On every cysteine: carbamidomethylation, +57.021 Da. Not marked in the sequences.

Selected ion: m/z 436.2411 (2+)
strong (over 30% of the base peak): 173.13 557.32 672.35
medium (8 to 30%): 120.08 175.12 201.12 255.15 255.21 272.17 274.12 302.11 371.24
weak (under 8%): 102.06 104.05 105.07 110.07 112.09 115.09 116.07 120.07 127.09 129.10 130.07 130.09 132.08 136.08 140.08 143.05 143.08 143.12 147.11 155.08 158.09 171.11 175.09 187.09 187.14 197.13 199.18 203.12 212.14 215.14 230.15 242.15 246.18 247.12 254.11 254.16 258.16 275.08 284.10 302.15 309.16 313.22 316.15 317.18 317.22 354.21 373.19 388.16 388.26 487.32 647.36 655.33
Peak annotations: 147.11 is y1, 246.18 is y2, 317.22 is y3, 388.26 is y4, 487.32 is y5, 254.11 is b3, 129.10 is y1-H2O, 130.09 is y1-NH3, 155.08 is a2, 104.05 is imm. M
Proposed peptides:
1. [Gln->pyro-Glu]-QAAMVAAVK (high)
PTMs: cyclisation to pyroglutamate on the N-terminus; Chemical formula: C38H66N10O11S; Matched intensity: 10%; Bond coverage: 6 of 8; Source protein: Inosine-5'-monophosphate dehydrogenase (HMPREF9195_00838, A0AA87TFB7); Location: 89-97; Measured neutral mass: 870.468 Da; Residues whose order the peaks leave open: Q1-A3
Likely also present: SIDWVPR, charge 2, m/z 436.74; its peaks: 175.12 is y1, 201.12 is b2, 272.17 is y2, 316.15 is b3, 371.24 is y3, 557.32 is y4, 672.35 is y5

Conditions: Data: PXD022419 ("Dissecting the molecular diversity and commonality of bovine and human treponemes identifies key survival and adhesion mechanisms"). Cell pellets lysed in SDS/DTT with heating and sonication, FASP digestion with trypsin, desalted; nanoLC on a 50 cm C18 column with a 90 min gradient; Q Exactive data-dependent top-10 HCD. Proteins were cut into peptides with trypsin. For these measurements the instrument was Q Exactive.